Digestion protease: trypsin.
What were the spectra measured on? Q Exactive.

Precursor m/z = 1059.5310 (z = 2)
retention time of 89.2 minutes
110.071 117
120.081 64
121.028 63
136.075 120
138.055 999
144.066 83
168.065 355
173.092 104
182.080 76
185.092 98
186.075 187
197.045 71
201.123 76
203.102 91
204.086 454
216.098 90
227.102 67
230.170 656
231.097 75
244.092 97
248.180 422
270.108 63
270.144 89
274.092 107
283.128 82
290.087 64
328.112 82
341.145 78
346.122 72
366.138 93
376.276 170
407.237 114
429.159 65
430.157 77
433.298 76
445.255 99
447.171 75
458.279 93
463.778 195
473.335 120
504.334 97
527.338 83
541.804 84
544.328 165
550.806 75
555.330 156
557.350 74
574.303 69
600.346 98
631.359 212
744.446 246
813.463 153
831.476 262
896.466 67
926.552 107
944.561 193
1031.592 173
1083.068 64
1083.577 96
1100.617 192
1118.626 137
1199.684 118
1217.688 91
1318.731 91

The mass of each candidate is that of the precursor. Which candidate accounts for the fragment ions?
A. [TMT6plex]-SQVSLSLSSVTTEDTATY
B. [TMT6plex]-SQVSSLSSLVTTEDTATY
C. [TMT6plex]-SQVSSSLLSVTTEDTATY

Candidate A, [TMT6plex]-SQVSLSLSSVTTEDTATY. The b and y ion matches total 12 for A, 9 for B and 9 for C.

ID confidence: confident, 99%
Marked peaks: 136.075 [Y immonium], 182.080 [y1], 230.170 [intact tag], 283.128 [y2], 328.112 [int. TED-H2O], 346.122 [int. TED], 445.255 [b2], 447.171 [int. TTED], 544.328 [b3], 631.359 [b4], 744.446 [b5], 813.463 [b6-H2O], 831.476 [b6], 926.552 [b7-H2O], 944.561 [b7], 1031.592 [b8], 1100.617 [b9-H2O], 1118.626 [b9], 1199.684 [b10-H2O], 1217.688 [b10], 1318.731 [b11]